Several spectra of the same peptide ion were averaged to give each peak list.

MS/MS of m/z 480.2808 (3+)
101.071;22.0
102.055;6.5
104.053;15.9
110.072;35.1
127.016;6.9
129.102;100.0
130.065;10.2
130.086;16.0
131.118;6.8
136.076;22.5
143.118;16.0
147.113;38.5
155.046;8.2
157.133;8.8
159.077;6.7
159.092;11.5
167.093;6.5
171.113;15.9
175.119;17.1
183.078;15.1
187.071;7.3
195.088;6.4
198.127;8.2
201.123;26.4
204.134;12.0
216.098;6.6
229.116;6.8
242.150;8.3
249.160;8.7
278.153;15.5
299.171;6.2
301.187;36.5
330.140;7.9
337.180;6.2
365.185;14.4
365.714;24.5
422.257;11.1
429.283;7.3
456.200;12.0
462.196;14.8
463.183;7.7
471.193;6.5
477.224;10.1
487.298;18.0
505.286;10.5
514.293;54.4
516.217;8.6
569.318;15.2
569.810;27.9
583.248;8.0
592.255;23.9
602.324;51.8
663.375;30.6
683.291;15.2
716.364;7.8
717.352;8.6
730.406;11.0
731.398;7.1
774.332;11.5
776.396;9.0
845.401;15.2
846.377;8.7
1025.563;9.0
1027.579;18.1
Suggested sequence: IGIQPGH(cam)IHKPGK
Estimated probability: 0.50
Alternatives: IGIQPGHIH(cam)KPGK (0.45)
Taxon: Escherichia coli
Peak annotations (top candidate):
imm(Q)	101.071
imm(H)	110.072
y1-H2O	129.102
y1-NH3	130.086
a2	143.118
y1	147.113
b2	171.113
y2	204.134
internal GIQ	299.171
y3	301.187
y4	429.283
internal QPGH(cam)	477.224
y9++	514.293
y12++	663.375
y9	1027.579

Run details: The specimen is from Escherichia coli. Ion dissociation was performed by HCD.